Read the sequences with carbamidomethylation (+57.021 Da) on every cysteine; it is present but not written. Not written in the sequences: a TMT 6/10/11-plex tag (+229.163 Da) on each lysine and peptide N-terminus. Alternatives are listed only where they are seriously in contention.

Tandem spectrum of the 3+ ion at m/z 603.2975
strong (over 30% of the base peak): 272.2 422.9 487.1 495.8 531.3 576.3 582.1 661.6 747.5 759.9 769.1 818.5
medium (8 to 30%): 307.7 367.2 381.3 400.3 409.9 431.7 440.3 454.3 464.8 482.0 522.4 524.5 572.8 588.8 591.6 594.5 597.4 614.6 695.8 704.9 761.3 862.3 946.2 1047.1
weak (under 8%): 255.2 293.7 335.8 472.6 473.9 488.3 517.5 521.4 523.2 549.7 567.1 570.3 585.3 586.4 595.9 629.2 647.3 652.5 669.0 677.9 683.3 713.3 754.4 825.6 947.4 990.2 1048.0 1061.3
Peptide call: SHCFTQAM[+15.9949]LSQPR
Chance of being right: 99%
Chemical formula: C73[13C]4H123N22[15N]O23S2; Matched intensity: 56%; Cleavages seen: 9 of 12; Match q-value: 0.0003; Taxon: Homo sapiens; Observed mass: 1806.871 Da; Residues whose order the peaks leave open: S1-H2, M8-L9, P12-R13
Fragment assignments: 531.3: b7²⁺ | 495.8: b6²⁺ | 818.5: y7 | 661.6: b9²⁺ | 747.5: y6 | 769.1: b11²⁺ | 759.9: b11-H2O²⁺ | 272.2: y2 | 431.7: b5²⁺ | 704.9: b10²⁺ | 454.3: b2 | 695.8: b10-H2O²⁺ | 381.3: b4²⁺ | 307.7: b3²⁺ | 522.4: b7-H2O²⁺ | 400.3: y3 | 588.8: y10-H2O²⁺ | 761.3: b4 | 524.5: y9²⁺ | 464.8: y8-H2O²⁺ | 409.9: y7²⁺ | 473.9: y8²⁺ | 677.9: y11²⁺ | 652.5: b9-H2O²⁺ | 595.9: b8-H2O²⁺ | 255.2: y2-NH3

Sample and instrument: Species sampled: Homo sapiens. The sample: run type: fraction series; material: hiPSC-derived pancreatic endocrine cells and adult pancreatic islets (mixed in TMT pool); extract: basic pH reversed-phase peptide fraction. Proteins were cut into peptides with trypsin. MS instrument: Orbitrap Fusion | fragmentation: CID. Fragment m/z values are accurate only to about 0.5.